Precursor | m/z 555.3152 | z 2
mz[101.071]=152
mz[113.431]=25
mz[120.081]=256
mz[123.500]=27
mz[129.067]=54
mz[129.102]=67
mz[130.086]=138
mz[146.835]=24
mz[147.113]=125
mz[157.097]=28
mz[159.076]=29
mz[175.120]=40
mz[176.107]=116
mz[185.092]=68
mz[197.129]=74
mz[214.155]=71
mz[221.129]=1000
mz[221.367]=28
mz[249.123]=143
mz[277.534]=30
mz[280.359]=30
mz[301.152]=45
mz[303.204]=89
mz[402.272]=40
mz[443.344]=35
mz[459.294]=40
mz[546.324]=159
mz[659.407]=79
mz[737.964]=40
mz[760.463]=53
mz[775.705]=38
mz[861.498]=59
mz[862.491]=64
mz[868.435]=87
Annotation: 120.081 imm. F, 129.102 y1-H2O, 130.086 y1-NH3, 147.113 y1, 157.097 int GV, 221.129 a2, 249.123 b2, 301.152 int SGVG, 303.204 y3, 402.272 y4, 459.294 y5, 546.324 y6, 659.407 y7, 760.463 y8, 861.498 y9
Candidate peptides:
1. TFTTLSGVGVK - 99%
Chemical formula: C50H84N12O16
Calculated mass: 1108.6128 Da
Error: +2.7 ppm
Bonds covered: 8 of 10
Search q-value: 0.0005
Protein: DUF5723 domain-containing protein (HMPREF9195_00889, A0AA87NN80)
Protein positions: 520-530
Neutral mass: 1108.616 Da
Stretches of unproven order: T1-F2, G9-V10

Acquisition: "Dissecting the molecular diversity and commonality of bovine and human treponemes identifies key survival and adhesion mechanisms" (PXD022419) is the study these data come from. Recorded for this sample: material: cell pellet. The proteins were cleaved with trypsin. The instrument used was Q Exactive.